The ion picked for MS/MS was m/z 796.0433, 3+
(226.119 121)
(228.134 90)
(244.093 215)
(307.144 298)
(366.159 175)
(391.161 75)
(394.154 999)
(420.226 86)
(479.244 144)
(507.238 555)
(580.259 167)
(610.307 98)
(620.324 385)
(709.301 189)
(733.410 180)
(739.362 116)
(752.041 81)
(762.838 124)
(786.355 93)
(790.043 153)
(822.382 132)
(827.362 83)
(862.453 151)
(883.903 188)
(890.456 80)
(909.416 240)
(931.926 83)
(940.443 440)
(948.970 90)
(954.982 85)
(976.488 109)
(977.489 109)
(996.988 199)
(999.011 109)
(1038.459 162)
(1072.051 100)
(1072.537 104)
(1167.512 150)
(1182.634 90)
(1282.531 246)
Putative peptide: C(+39.99)LHILLENKDEESLEC(+57.02)LC(+57.02)K (prob. 0.70)
Fragment matches:
244.093,EN internal
307.144,y2
366.159,a3
394.154,b3
420.226,y3
479.244,a4
507.238,b4
580.259,y4
610.307,b10 2+
620.324,b5
709.301,y5
733.410,b6
739.362,b12 2+
762.838,y12 2+
790.043,prec-H2O 3+
822.382,y6
827.362,y13 2+
862.453,b7
883.903,y14 2+
909.416,y7
931.926,y15-NH3 2+
940.443,y15 2+
976.488,b8
977.489,b8 iso1
996.988,y16 2+
1038.459,y8
1167.512,y9
1282.531,y10

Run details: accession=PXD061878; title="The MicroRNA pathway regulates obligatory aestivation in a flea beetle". The sample was taken from Psylliodes chrysocephalus. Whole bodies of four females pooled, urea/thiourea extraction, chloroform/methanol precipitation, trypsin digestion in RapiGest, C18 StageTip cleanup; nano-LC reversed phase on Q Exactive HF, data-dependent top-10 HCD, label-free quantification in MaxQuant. Recorded for this sample: material: whole body, adult females (pool of 4). Cleaved with trypsin. Ions fragmented via HCD.